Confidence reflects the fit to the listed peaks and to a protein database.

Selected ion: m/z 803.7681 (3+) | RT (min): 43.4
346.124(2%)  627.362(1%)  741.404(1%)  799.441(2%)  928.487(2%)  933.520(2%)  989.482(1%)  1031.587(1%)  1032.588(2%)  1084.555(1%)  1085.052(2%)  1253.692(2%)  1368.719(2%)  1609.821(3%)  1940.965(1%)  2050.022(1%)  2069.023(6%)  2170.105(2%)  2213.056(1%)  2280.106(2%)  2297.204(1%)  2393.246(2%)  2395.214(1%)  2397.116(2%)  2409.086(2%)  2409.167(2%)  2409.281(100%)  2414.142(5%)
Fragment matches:
precursor: 2409.28
y9: 928.49
y8: 799.44
b13: 1368.72
y21²⁺ M+1: 1085.05
b12: 1253.69
b7: 741.40
y21²⁺: 1084.56
y6: 627.36
Match: IKGNAQEAEIKADIETALANGPR (90%)
Mods: none; Formula: C102H173N31O36; Calculated monoisotopic mass: 2408.2660 Da; Mass error: +6.9 ppm; Intensity explained: 74%; Bonds covered: 7 of 22; Protein match: Isocitrate dehydrogenase [NADP] (D1632_09180, A0A3M7LB53); Residues: 305-327; Species: Chryseobacterium nematophagum; Observed mass: 2408.282 Da; Stretches of unproven order: I1-K2, G3-E7, A8-A12, T16-A17, L18-R23

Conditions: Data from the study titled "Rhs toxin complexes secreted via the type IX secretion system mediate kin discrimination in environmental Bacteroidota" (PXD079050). Source organism: Chryseobacterium nematophagum. The study asks how Rhs toxin complexes (RtnA, RtnB, RtnC) of Chryseobacterium nematophagum are secreted and whether secretion depends on the type IX secretion system. Culture supernatant proteins (secretomes) from wild type and a T9SS mutant were compared by label-free proteomics, three replicates each. Recorded for this sample: material: culture supernatant (secreted proteins); time: overnight culture; extract: TCA precipitation. The peptides come from proteins digested with trypsin. Mass spectrometer: timsTOF HT.